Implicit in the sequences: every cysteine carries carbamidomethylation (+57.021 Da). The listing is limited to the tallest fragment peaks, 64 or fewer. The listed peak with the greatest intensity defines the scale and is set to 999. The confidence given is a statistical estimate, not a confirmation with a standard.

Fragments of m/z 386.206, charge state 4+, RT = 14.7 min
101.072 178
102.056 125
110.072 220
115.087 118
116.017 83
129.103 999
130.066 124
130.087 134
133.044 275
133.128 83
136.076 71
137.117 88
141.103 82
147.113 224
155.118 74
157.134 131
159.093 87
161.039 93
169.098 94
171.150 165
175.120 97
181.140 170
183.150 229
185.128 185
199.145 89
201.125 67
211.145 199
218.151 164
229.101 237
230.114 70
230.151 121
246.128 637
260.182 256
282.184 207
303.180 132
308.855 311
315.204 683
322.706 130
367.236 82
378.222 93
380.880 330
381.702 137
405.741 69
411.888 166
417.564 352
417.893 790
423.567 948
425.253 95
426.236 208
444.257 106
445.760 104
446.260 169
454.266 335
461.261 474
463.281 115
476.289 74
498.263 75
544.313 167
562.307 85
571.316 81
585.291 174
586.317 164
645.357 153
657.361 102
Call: CLQSEPARRPTAR 0.60; else LSSETYSQAKDLAK as its M+1 isotope 0.10
The fragments do not clearly separate these candidates.
Precursor neutral mass: 1540.795 Da
Peak annotations (first sequence): 101.07 Q immonium | 102.06 E immonium | 133.04 a1 | 175.12 y1 | 246.13 a2 | 308.86 y8+++ | 380.88 y10+++ | 381.70 precursor-H2O++++ | 405.74 y7-NH3++ | 423.57 y11+++ | 444.26 y4 | 454.27 y8-NH3++ | 461.26 y12+++ | 562.31 y10-NH3++

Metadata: Sampled organism(s): Homo sapiens. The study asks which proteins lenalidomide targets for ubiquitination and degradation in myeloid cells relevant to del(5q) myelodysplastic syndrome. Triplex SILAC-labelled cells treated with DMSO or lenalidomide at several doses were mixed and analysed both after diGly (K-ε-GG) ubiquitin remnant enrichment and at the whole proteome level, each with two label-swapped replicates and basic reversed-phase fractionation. Sample details: extract: whole proteome; method: triplex SILAC (light/medium/heavy), basic reversed-phase fractionation, Q Exactive; silac mix: light DMSO, medium lenalidomide 1 uM, heavy lenalidomide 10 uM; fraction: 13. The enzyme used for digestion was trypsin. Spectra were acquired by HCD fragmentation.